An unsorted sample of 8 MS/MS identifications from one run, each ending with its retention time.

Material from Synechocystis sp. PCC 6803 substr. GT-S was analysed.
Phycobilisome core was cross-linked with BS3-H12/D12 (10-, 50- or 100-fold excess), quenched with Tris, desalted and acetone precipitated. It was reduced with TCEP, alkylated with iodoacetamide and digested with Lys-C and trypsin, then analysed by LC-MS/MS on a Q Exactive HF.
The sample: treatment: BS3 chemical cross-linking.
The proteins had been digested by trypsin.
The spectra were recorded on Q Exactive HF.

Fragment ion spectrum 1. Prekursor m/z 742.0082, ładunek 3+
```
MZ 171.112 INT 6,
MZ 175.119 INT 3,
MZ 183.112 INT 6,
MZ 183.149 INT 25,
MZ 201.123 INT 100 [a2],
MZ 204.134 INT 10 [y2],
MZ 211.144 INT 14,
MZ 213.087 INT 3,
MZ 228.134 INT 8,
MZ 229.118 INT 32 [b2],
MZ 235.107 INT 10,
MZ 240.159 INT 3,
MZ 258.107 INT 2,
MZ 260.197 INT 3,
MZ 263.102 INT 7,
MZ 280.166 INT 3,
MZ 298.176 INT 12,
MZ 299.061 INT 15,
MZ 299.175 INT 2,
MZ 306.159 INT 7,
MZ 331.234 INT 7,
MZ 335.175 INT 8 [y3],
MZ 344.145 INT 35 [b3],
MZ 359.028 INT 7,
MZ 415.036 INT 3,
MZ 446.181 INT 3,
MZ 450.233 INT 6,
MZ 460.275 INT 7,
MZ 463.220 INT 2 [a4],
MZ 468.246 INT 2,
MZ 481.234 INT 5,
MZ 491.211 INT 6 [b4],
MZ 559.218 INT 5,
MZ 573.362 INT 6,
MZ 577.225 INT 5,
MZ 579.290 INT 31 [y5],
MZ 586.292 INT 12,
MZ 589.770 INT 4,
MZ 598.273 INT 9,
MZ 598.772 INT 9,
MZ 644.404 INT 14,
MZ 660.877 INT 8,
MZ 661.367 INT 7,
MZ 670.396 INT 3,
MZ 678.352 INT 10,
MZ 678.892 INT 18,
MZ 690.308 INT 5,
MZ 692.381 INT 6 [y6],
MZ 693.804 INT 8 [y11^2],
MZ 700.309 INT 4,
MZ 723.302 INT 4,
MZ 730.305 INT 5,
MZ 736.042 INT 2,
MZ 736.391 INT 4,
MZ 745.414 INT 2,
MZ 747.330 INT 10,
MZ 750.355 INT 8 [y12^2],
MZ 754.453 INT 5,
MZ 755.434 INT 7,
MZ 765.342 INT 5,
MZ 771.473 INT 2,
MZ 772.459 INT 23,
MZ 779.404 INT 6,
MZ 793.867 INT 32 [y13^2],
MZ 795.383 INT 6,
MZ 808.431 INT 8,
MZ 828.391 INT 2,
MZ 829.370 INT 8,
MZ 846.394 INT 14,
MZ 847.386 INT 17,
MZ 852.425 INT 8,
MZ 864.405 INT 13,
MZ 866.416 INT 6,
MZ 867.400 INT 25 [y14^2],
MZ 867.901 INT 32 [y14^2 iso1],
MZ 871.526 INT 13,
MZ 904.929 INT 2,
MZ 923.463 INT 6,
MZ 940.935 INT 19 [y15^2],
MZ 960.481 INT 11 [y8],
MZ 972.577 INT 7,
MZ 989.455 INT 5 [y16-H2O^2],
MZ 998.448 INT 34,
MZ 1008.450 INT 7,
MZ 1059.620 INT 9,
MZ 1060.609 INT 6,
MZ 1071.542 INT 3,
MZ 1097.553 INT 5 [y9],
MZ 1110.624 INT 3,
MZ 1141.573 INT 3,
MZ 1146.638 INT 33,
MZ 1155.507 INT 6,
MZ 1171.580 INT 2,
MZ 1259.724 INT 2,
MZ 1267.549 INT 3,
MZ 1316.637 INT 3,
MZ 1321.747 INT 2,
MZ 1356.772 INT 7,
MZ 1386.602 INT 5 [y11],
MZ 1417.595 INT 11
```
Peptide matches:
#1 DIDFFSLC(cam)EHHMLPFMGK, probability 99%
Recorded at 76.6 min

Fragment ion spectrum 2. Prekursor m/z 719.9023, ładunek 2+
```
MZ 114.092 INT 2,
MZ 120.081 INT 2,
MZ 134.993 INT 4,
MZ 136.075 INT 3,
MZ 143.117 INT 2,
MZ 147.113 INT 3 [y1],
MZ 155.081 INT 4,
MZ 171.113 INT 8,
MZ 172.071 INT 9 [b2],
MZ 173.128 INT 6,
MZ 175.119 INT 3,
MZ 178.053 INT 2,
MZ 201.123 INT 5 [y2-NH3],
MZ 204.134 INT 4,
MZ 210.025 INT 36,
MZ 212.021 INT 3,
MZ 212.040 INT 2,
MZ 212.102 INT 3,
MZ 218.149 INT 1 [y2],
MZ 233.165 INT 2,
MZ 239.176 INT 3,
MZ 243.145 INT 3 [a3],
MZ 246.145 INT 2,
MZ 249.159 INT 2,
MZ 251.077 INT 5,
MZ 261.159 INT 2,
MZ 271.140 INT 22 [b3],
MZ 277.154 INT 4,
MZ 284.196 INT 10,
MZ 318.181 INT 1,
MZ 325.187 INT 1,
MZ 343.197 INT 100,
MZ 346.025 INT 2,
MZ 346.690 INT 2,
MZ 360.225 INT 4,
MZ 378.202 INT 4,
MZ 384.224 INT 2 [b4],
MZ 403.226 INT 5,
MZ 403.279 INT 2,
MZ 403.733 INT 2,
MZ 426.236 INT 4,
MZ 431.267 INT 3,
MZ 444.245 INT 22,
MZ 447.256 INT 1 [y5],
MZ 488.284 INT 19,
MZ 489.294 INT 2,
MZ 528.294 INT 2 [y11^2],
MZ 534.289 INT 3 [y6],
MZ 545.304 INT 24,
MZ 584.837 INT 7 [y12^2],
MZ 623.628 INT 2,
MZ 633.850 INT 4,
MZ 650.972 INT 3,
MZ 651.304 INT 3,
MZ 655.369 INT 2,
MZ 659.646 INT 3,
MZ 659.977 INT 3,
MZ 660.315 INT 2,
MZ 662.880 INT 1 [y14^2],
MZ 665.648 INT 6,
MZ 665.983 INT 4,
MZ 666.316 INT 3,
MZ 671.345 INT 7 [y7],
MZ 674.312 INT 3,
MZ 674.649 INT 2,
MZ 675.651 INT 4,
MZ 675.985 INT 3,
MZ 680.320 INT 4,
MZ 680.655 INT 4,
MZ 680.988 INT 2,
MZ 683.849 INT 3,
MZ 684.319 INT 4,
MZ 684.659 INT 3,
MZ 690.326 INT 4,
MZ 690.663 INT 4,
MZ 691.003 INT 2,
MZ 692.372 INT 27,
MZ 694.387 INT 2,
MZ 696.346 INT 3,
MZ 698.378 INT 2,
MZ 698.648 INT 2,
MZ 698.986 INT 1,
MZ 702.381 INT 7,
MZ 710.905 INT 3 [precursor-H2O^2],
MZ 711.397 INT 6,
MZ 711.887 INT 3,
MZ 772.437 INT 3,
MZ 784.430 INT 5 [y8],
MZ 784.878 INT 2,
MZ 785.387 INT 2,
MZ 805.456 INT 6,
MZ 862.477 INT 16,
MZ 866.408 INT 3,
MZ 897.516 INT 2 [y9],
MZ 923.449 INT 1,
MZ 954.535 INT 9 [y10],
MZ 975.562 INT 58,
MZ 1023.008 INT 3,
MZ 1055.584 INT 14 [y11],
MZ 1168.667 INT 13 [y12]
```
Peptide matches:
#1 NGVLTGLLHSAGTAK, probability 99%
Recorded at 49.7 min

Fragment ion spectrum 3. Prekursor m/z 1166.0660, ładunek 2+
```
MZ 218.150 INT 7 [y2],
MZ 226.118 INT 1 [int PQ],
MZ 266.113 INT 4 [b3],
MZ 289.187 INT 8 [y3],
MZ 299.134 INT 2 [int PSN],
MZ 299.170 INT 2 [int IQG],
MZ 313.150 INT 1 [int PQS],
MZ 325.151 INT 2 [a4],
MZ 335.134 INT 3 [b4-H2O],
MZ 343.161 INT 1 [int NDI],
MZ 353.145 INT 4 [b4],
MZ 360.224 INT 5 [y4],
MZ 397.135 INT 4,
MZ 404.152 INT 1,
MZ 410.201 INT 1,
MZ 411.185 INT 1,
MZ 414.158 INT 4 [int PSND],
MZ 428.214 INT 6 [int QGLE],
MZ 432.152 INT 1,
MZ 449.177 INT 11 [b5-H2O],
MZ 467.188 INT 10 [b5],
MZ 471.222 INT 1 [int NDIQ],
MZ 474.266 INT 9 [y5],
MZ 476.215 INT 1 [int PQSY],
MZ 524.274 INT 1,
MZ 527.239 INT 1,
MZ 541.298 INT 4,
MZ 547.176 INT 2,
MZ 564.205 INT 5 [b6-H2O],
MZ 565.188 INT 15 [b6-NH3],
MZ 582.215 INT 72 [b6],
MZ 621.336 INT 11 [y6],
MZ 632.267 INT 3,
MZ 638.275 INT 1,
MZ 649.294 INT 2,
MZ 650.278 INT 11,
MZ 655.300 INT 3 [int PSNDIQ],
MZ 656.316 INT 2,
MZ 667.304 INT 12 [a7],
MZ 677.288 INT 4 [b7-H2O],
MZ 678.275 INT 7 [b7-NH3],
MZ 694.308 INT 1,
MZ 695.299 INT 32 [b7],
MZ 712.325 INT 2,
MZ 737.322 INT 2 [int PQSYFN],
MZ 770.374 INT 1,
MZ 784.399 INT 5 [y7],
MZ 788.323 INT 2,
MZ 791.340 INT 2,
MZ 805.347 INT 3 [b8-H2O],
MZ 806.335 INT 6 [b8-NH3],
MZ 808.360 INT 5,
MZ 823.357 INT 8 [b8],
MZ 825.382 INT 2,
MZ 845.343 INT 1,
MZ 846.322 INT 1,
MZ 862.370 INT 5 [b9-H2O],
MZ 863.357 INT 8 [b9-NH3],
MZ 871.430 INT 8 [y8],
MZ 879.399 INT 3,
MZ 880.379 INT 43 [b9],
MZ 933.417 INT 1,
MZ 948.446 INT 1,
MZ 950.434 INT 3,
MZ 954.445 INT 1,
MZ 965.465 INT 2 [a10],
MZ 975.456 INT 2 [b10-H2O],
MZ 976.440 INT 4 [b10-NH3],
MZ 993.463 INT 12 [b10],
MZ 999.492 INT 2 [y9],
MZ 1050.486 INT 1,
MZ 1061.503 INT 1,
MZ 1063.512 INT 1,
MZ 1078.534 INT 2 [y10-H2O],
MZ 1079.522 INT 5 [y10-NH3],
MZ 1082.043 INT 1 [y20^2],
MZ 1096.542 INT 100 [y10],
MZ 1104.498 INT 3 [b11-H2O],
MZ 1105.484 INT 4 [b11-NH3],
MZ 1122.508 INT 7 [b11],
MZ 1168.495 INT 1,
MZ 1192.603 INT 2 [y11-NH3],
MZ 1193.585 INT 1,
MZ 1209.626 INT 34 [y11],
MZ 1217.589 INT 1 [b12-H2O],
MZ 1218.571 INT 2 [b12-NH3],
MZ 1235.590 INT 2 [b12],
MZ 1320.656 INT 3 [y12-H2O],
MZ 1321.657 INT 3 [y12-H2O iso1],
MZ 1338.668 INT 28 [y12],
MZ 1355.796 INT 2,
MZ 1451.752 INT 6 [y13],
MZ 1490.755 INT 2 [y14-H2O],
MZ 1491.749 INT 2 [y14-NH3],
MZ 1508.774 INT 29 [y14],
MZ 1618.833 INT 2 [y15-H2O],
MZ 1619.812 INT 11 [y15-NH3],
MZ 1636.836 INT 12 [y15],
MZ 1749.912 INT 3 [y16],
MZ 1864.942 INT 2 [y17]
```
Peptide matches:
#1 (pyro)-QGPSNDIQGLELPQSYFNAAAK, probability 99%
Recorded at 72.1 min

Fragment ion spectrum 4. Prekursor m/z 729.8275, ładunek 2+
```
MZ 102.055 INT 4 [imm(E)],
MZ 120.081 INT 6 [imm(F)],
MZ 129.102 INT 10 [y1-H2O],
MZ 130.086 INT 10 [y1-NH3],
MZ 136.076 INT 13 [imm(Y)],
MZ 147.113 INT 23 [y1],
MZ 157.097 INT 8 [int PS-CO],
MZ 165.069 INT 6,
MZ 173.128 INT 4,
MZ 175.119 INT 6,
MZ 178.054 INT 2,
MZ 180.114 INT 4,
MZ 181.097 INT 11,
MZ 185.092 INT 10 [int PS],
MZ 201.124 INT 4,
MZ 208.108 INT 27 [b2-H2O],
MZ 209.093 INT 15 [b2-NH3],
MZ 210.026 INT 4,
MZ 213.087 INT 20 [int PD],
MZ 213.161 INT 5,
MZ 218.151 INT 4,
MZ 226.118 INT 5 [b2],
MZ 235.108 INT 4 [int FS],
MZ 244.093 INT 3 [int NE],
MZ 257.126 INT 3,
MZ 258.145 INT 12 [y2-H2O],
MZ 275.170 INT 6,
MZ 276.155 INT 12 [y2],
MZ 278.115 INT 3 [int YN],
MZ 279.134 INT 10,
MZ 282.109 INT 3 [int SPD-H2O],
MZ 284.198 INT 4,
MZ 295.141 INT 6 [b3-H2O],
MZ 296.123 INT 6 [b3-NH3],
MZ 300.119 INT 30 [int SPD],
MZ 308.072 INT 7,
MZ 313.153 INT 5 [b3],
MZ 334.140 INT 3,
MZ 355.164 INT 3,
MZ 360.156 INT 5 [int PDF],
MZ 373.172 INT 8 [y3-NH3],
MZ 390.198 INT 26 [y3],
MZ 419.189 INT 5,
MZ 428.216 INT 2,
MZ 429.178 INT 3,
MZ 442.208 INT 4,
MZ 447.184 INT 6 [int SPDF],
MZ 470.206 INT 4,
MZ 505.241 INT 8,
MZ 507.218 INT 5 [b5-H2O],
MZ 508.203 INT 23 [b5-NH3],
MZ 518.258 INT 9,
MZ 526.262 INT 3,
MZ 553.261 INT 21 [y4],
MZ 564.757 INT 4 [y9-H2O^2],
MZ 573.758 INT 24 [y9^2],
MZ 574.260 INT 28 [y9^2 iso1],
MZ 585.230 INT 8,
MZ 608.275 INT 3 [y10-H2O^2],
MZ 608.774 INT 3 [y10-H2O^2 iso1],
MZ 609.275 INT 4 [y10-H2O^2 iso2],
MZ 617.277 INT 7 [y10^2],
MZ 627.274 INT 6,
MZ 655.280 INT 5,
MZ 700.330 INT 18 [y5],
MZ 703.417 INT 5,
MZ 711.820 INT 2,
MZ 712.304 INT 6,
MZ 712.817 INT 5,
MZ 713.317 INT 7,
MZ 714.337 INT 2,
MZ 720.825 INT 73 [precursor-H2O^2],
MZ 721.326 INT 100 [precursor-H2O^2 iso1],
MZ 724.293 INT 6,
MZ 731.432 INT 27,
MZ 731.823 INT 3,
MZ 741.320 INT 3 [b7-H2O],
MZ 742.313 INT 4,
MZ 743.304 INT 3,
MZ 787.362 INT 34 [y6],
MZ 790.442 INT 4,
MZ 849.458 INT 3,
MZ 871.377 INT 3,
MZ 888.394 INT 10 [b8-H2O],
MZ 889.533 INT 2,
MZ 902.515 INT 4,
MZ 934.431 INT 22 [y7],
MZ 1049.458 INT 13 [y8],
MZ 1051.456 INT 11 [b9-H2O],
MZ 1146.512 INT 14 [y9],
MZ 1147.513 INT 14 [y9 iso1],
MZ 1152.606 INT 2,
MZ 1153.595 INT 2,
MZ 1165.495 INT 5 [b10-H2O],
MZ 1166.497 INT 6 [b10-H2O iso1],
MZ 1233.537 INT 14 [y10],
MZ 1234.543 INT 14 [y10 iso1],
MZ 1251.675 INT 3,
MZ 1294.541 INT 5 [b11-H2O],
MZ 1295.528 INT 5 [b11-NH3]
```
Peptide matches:
#1 QPSPDFSFYNEK, probability 99%
Recorded at 48.9 min

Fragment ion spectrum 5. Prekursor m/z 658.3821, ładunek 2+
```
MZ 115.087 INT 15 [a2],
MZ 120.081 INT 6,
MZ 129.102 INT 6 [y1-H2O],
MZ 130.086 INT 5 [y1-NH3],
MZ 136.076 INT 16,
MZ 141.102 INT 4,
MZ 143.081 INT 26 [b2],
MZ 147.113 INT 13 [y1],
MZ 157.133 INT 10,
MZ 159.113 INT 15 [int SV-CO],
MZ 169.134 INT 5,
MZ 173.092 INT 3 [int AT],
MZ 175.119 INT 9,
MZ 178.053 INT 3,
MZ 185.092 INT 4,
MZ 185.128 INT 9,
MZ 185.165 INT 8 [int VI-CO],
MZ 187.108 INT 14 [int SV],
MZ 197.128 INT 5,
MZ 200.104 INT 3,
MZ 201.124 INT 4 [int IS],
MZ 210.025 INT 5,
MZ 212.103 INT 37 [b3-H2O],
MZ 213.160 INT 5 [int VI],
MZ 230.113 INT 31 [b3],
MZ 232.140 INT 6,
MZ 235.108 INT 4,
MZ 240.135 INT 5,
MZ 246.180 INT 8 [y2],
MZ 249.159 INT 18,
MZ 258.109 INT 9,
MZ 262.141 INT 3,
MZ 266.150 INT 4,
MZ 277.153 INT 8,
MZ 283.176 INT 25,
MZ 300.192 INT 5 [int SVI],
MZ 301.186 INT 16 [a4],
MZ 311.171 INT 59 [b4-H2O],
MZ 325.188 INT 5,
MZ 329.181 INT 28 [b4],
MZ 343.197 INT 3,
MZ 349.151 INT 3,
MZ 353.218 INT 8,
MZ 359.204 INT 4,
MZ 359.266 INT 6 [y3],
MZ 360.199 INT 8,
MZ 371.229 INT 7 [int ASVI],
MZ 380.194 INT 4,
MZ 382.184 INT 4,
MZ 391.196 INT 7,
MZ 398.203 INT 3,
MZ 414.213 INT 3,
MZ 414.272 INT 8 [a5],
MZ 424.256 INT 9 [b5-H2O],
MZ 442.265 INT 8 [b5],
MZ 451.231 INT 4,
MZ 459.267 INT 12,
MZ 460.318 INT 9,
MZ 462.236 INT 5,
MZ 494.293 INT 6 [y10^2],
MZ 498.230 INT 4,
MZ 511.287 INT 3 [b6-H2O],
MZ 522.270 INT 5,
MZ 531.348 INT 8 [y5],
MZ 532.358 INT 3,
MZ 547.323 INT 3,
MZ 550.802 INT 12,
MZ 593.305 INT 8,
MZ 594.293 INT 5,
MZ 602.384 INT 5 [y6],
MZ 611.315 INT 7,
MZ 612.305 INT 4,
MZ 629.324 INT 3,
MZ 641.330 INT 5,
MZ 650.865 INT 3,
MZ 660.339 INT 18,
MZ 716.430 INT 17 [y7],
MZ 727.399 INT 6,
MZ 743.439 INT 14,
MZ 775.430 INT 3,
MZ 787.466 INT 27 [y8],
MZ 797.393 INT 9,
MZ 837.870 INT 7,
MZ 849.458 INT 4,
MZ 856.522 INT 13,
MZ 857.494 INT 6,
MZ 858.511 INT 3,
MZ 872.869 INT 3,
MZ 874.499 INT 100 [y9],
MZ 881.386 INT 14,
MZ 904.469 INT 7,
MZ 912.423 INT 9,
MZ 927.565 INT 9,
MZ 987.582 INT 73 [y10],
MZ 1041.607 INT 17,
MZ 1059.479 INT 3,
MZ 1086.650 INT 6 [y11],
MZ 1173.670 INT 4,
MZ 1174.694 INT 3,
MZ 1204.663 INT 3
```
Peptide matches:
#1 AASVISANAATIVK, probability 99%
Recorded at 50.7 min

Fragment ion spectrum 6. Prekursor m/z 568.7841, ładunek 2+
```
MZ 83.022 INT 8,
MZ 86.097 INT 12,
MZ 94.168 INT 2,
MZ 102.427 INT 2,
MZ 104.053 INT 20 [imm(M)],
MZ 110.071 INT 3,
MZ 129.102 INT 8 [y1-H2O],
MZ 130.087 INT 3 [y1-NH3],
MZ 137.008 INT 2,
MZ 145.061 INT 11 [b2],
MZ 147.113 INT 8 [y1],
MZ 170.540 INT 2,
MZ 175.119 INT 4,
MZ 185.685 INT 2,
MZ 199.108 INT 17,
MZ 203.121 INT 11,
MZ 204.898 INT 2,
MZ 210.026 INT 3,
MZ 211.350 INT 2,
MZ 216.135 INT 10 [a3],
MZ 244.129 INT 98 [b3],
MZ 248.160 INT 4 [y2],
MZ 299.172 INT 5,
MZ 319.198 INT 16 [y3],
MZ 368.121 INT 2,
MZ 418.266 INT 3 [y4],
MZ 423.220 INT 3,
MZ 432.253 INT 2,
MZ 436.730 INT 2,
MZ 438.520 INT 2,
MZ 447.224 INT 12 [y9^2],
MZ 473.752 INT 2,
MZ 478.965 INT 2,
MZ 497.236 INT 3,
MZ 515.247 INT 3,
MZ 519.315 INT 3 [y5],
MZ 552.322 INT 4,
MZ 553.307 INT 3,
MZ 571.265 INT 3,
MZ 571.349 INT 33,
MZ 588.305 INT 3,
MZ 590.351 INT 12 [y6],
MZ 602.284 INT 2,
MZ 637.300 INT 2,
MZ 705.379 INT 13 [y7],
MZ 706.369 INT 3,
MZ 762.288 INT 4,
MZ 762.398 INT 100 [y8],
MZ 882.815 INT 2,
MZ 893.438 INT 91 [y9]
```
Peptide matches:
#1 SGVMGDATVATK, probability 99%
Recorded at 29.6 min

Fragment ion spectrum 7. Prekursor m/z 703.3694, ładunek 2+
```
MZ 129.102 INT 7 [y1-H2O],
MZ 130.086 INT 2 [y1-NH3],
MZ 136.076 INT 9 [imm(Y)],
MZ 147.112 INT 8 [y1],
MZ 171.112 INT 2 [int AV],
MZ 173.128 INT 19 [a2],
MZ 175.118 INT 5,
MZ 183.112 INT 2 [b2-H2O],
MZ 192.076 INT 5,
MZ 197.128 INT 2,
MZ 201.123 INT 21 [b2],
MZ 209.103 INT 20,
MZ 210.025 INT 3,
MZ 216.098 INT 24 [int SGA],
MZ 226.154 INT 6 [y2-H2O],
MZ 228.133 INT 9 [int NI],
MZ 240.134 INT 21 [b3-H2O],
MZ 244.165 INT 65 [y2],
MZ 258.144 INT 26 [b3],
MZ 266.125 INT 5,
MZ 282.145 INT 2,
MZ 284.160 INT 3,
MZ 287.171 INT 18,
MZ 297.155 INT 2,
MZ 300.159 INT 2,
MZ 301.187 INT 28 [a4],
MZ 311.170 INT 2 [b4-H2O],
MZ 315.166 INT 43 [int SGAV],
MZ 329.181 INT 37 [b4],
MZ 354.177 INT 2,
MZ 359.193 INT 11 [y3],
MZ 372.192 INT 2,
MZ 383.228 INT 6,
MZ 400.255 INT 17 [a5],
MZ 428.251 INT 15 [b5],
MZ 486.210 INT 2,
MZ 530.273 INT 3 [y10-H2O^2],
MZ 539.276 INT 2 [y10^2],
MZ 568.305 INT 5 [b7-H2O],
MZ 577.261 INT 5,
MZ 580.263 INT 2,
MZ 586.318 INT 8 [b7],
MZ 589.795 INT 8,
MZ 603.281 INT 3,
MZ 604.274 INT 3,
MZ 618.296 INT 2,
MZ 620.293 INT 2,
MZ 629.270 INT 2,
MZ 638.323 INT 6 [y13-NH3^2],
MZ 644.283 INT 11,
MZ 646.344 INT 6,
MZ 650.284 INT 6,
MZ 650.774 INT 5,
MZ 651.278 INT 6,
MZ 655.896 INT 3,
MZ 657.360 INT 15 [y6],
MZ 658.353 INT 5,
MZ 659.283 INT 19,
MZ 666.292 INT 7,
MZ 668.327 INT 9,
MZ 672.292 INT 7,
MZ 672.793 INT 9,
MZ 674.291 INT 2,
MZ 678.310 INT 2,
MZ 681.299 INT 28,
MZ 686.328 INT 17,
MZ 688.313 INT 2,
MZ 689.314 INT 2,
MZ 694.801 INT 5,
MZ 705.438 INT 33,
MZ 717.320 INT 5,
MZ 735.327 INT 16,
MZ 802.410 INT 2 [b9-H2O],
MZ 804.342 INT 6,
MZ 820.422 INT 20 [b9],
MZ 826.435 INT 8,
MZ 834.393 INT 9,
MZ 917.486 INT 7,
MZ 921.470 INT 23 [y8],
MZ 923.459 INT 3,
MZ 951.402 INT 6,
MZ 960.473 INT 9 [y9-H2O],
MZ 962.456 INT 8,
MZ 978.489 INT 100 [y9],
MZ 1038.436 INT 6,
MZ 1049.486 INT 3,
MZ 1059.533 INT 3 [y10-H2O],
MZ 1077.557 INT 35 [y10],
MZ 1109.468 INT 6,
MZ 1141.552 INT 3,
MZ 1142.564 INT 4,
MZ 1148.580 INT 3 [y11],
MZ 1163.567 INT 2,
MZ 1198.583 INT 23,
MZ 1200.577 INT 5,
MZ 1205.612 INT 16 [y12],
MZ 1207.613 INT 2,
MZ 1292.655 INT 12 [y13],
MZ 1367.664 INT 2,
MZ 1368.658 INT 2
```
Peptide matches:
#1 ISGAVGTYANIDPK, probability 99%
Recorded at 42.2 min

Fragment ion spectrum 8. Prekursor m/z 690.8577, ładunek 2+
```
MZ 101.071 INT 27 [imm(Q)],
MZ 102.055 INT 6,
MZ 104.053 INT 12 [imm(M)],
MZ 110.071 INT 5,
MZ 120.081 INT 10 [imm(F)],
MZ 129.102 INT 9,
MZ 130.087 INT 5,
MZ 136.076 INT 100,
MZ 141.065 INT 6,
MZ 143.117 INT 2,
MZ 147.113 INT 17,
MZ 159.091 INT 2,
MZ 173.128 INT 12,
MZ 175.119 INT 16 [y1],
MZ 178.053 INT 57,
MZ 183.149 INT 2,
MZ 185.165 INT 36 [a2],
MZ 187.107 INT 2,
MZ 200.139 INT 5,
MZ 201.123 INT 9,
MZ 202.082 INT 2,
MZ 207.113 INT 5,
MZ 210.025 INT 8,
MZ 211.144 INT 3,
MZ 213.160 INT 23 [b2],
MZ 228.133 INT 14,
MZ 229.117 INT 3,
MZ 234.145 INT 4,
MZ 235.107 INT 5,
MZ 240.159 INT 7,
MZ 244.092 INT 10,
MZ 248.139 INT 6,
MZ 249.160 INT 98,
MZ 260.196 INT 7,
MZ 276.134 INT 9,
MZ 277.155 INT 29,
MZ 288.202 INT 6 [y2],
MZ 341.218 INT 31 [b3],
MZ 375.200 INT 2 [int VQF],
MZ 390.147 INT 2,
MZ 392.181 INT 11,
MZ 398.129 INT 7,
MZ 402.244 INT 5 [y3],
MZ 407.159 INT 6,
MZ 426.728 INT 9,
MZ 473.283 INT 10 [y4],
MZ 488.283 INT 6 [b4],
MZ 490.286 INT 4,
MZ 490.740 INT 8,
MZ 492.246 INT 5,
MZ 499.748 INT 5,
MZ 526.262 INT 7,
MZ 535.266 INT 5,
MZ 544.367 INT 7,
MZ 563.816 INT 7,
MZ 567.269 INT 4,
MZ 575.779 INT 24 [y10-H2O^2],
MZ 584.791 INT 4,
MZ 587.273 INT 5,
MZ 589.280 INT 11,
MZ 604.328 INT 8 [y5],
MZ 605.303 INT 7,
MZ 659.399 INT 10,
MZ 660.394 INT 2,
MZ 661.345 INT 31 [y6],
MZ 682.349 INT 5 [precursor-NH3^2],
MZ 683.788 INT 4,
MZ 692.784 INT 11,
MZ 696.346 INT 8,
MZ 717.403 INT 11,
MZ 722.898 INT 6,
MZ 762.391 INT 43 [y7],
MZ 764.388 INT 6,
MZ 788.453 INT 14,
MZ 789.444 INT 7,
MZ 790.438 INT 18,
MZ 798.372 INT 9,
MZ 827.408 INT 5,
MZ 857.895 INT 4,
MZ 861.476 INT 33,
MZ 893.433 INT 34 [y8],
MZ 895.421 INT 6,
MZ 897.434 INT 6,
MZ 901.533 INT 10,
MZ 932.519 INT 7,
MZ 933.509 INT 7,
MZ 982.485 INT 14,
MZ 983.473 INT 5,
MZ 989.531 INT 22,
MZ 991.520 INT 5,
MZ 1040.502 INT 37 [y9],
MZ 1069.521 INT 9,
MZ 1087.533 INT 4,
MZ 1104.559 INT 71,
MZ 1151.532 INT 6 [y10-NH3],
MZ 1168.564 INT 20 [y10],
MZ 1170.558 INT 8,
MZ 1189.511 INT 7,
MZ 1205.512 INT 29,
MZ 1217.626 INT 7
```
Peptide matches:
#1 IVQFMTGMANIR, probability 99%
Recorded at 59.7 min